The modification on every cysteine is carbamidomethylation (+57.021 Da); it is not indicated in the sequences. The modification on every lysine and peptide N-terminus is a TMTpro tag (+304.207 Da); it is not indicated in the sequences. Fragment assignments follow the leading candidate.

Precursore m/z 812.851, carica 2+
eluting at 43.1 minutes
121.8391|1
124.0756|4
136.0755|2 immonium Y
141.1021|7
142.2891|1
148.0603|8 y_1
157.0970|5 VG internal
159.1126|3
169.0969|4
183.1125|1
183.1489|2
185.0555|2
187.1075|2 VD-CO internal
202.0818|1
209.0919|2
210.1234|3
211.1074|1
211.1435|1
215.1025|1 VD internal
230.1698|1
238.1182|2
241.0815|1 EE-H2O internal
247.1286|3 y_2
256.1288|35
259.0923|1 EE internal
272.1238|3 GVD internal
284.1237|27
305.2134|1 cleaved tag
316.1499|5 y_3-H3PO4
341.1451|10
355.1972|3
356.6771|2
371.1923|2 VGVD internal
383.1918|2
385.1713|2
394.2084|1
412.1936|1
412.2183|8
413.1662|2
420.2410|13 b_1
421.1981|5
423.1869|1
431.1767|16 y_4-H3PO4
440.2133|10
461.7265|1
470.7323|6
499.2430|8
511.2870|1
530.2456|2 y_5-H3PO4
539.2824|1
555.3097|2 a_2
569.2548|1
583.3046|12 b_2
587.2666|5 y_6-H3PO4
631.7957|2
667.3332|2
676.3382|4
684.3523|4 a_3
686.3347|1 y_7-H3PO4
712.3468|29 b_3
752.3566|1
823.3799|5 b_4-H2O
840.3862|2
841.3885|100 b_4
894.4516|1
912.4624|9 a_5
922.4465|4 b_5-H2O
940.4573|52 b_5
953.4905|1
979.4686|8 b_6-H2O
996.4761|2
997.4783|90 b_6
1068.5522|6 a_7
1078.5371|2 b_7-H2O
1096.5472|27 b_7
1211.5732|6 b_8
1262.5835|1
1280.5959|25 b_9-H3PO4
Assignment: DYEEVGVDS(ph)VE (confident)
PTMs: phosphorylation on S9
Elemental formula: C60[13C]7H103N12[15N]2O30P
Theoretical neutral mass: 1623.6878 Da
Bonds covered: 10 of 10
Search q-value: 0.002
Peptide ends: one end was not made by the enzyme

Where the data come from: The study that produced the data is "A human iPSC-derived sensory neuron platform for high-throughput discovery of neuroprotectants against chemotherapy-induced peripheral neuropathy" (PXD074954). Material from Homo sapiens was analysed. The proteins had been digested by trypsin. MS/MS on Orbitrap Ascend, fragmentation by HCD.